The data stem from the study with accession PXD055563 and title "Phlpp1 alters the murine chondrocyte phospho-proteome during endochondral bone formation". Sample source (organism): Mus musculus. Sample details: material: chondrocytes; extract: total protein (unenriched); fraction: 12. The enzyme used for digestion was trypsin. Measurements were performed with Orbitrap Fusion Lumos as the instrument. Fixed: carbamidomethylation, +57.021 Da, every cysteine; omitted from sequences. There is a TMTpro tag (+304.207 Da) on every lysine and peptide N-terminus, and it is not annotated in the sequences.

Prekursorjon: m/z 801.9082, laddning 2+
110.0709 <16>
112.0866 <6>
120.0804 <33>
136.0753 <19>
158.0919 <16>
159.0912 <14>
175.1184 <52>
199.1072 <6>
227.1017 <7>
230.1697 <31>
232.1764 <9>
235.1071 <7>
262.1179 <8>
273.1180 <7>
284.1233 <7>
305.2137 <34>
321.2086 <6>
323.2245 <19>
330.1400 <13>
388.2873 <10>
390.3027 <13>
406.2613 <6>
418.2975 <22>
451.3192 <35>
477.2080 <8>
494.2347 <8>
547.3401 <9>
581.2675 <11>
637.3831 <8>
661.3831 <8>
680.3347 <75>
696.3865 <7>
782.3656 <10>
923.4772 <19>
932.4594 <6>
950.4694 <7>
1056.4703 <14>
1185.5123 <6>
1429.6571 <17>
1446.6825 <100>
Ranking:
1) IENFDVSFGDR | secure
Chemical formula: C65[13C]7H108N16[15N]2O23 | Theoretical neutral mass: 1601.8010 Da | Bonds covered: 7 of 10 | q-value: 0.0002 | Protein match: ATP-binding cassette sub-family F member 3 (Abcf3, Q8K268) | Protein positions: 180-190 | Precursor neutral mass: 1601.802 Da | Order not shown by the fragments: F4-D5, F8-D10
Explained peaks:
y1 175.12
y4 494.23
y5 581.27
y6 680.33
y9 1056.47
y10 1185.51
b1 418.30
b2 547.34
b3 661.38
b5 923.48
y1-NH3 158.09
y2-NH3 273.12
y3-NH3 330.14
y4-NH3 477.21
a1 390.30
internal SF 235.11
internal NF 262.12
immonium R-NH3 112.09
immonium F 120.08
cleaved tag 305.21